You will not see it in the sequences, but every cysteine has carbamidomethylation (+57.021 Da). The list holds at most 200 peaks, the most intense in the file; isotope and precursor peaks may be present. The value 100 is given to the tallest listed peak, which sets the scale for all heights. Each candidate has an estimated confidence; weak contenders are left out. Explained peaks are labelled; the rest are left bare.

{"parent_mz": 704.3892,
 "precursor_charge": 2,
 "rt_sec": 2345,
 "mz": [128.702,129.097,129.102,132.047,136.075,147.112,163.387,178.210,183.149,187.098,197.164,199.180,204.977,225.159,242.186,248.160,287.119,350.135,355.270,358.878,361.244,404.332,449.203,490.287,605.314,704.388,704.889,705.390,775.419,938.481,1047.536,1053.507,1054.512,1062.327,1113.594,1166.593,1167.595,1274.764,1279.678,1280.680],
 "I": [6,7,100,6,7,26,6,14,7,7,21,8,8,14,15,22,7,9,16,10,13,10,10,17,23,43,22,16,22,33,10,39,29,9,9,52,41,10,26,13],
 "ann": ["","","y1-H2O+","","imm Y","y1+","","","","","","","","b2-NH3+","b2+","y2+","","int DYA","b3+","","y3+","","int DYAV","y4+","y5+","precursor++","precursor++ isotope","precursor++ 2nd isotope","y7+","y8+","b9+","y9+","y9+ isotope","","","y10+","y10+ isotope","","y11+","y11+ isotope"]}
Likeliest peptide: KLIDYAVDELTK
Match confidence: almost certain, 99%
Modifications: none
Formula: C64H106N14O21
Precursor error: -1.3 ppm
Bond coverage: 10 of 11
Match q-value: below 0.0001
Order not shown by the fragments: A6-V7

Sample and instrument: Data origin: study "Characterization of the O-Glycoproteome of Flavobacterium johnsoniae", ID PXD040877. The origin of the sample is Flavobacterium johnsoniae UW101. Cleavage enzyme: trypsin. The instrument used was Orbitrap Fusion Lumos.